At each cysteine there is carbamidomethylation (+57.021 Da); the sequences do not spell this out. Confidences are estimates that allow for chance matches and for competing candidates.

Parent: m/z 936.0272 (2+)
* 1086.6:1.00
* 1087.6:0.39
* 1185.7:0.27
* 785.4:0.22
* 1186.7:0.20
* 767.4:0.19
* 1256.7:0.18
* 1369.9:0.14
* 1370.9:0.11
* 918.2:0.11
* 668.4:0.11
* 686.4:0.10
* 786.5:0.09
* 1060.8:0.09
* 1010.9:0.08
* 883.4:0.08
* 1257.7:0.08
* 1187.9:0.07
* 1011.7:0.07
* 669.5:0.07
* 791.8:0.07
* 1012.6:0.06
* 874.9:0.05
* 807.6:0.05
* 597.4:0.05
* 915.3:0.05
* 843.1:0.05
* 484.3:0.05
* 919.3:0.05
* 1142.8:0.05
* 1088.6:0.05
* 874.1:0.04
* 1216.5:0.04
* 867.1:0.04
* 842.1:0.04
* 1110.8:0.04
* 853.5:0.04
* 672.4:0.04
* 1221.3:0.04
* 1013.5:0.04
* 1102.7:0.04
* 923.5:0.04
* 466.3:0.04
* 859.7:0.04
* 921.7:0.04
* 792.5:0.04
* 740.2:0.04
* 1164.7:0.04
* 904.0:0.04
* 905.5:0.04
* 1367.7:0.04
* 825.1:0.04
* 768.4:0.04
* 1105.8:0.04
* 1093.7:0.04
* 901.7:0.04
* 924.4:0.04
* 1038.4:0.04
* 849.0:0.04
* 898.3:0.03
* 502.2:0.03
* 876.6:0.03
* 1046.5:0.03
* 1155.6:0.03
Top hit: SDVTVLAVPNSVLASIASK
Posterior probability: 60%
Fragment ions:
* 1086.6:1.00 "y11"
* 1087.6:0.39 "y11 iso1"
* 1185.7:0.27 "y12"
* 785.4:0.22 "b8"
* 1186.7:0.20 "y12 iso1"
* 767.4:0.19 "b8-18"
* 1256.7:0.18 "y13"
* 1369.9:0.14 "y14"
* 1370.9:0.11 "y14 iso1"
* 918.2:0.11 "none"
* 668.4:0.11 "b7-18"
* 686.4:0.10 "b7"
* 786.5:0.09 "b8 iso1"
* 1060.8:0.09 "none"
* 1010.9:0.08 "none"
* 883.4:0.08 "none"
* 1257.7:0.08 "y13 iso1"
* 1187.9:0.07 "none"
* 1011.7:0.07 "none"
* 669.5:0.07 "none"
* 791.8:0.07 "none"
* 1012.6:0.06 "none"
* 874.9:0.05 "none"
* 807.6:0.05 "none"
* 597.4:0.05 "b6-18"
* 915.3:0.05 "none"
* 843.1:0.05 "none"
* 484.3:0.05 "b5-18"
* 919.3:0.05 "none"
* 1142.8:0.05 "none"
* 1088.6:0.05 "none"
* 874.1:0.04 "none"
* 1216.5:0.04 "none"
* 867.1:0.04 "none"
* 842.1:0.04 "none"
* 1110.8:0.04 "none"
* 853.5:0.04 "none"
* 672.4:0.04 "y7-17"
* 1221.3:0.04 "none"
* 1013.5:0.04 "none"
* 1102.7:0.04 "none"
* 923.5:0.04 "none"
* 466.3:0.04 "none"
* 859.7:0.04 "none"
* 921.7:0.04 "none"
* 792.5:0.04 "none"
* 740.2:0.04 "none"
* 1164.7:0.04 "b12-18"
* 904.0:0.04 "none"
* 905.5:0.04 "none"
* 1367.7:0.04 "none"
* 825.1:0.04 "none"
* 768.4:0.04 "none"
* 1105.8:0.04 "none"
* 1093.7:0.04 "none"
* 901.7:0.04 "none"
* 924.4:0.04 "none"
* 1038.4:0.04 "none"
* 849.0:0.04 "none"
* 898.3:0.03 "none"
* 502.2:0.03 "b5"
* 876.6:0.03 "none"
* 1046.5:0.03 "none"
* 1155.6:0.03 "none"

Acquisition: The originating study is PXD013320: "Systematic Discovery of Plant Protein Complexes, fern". Sampled organism(s): Ceratopteris richardii. The sample: run type: fraction series; material: frond extract; extract: native extract, size exclusion chromatography. Enzyme: trypsin. Instrument used: Orbitrap Fusion. The fragment scans are low resolution (about ±0.5 m/z).